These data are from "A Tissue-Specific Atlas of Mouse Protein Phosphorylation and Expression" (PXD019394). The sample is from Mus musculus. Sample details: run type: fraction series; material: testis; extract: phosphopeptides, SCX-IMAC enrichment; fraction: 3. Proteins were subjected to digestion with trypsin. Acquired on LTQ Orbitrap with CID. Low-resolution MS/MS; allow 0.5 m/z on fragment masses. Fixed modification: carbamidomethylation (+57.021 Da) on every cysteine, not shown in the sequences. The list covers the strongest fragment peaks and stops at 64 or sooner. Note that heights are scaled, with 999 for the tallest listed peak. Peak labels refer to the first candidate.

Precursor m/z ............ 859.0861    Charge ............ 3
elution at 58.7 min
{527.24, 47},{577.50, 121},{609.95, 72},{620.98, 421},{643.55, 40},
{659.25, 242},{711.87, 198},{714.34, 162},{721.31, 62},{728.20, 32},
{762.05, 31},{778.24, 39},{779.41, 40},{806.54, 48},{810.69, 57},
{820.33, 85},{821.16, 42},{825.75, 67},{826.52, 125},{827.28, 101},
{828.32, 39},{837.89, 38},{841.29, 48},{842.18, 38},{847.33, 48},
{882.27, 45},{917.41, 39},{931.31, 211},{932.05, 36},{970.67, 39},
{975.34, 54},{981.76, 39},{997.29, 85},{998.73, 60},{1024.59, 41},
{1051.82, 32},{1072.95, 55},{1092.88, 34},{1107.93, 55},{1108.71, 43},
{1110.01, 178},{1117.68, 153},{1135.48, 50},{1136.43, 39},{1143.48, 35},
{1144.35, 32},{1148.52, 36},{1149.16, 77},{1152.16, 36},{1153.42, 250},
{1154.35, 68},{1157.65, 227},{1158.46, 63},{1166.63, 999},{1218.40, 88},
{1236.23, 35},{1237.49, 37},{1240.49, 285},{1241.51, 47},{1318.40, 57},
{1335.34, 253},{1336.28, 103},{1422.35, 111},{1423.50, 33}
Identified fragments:
ion	m/z
y6+	714.34
y10+	1153.42
y10++	577.50
y11+ +S	1240.49
y11++	620.98
b7+	778.24
b12+	1335.34
b13+ +S	1422.35
b17++	931.31
b20++ +WNG	1110.01
b21++ +I	1166.63
b8-H3PO4+	779.41
b11-H2O+	1218.40
b12-H3PO4+	1237.49
b12-H2O++	659.25
b18-H3PO4++	975.34
b21-H3PO4++	1117.68
b21-H2O++	1157.65
b13++ or y13-H2O++	711.87
parent-H3PO4+++	826.52
y10+ isotope	1154.35
y11+ isotope	1241.51
b12+ isotope	1336.28
b13+ isotope	1423.50
Proposed peptides:
1) VLNLS[+79.9663]NGVEETVSPENVWNGIPK [0.90]
Molecular formula: C110H176N29O40P; Theoretical neutral mass: 2574.2367 Da; Precursor error: -0.1 ppm; Intensity explained: 69%; Source protein: Tudor domain-containing protein 6 (Tdrd6, P61407); Organism: Mus musculus; Neutral mass: 2574.236 Da; Order taken from the database: V1-G7, V8-V12, P14-V17, W18-G20, P22-K23